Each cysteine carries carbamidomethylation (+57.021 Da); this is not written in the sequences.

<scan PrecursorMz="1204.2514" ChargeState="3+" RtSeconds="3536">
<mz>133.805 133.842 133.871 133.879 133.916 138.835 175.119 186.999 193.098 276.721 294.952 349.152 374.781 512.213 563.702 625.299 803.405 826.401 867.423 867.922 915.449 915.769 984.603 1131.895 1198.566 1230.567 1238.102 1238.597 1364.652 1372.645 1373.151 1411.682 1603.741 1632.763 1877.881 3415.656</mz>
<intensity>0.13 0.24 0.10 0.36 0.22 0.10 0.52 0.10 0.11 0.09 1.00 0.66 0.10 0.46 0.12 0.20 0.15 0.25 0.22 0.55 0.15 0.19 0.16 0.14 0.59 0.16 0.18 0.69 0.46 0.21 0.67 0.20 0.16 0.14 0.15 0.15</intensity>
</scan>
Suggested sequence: GYQYLLEPGDFRHWNEWGAFQPQ(deam)MQSLRR
How sure: 0.30
Alternative assignments: GYQYLLEPGDFRHWNEWGAFQPQMQ(deam)SLRR (0.25); GYQYLLEPGDFRHWNEWGAFQ(deam)PQMQSLRR (0.25)
The doubt is over which residue is modified.
Fragment assignments, taking the likeliest candidate: y1 (175.12); y13++ (803.41); y14++ (867.92); y19++ (1238.10); y22++ (1372.65); b3 (349.15); b4 (512.21); b5 (625.30); b7 (867.42); a2 (193.10); parent-NH3+++ (1198.57); y22++ 13C (1373.15)

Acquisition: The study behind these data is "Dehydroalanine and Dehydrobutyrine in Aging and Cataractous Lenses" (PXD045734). Sample origin: Homo sapiens. Experimental condition: material: lens fiber cells; extract: urea-insoluble fraction; lens region: inner nucleus. The digestion used trypsin. Instrument = Q Exactive; fragmentation = HCD.